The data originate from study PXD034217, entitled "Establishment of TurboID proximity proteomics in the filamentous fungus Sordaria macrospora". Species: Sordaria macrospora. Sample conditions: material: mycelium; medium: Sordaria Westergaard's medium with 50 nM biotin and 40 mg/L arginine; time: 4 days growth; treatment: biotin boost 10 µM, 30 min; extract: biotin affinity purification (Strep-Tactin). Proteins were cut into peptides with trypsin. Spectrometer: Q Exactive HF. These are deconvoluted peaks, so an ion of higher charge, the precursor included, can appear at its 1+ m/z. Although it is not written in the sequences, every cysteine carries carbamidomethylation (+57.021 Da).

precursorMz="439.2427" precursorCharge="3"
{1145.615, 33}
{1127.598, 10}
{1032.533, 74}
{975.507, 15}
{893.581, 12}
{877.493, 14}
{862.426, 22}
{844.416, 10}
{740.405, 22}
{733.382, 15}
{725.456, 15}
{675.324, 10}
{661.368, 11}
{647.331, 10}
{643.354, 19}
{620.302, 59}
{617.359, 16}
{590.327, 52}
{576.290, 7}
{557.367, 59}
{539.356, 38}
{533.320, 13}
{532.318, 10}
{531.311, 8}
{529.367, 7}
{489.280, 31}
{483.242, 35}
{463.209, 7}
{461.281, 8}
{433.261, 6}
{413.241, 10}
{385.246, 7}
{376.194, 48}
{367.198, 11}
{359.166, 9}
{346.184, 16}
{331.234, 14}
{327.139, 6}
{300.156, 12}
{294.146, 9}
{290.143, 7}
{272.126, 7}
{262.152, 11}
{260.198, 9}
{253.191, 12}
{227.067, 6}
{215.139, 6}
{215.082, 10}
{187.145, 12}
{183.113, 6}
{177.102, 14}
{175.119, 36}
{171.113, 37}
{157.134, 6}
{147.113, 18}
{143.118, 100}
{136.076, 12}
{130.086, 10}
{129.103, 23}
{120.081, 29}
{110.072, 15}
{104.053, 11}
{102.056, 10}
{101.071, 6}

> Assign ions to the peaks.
[(102.06, "imm E"), (110.07, "imm H"), (143.12, "a2"), (171.11, "b2"), (175.12, "y1"), (300.16, "int(GLE)"), (346.18, "y3"), (367.20, "y6²⁺"), (413.24, "int(IGLE)"), (483.24, "y4"), (620.30, "y5"), (733.38, "y6"), (844.42, "y7-H2O"), (862.43, "y7"), (975.51, "y8"), (1032.53, "y9"), (1127.60, "y10-H2O"), (1145.62, "y10")]

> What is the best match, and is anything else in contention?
{"GIIGLEIHHGNR": "confident"}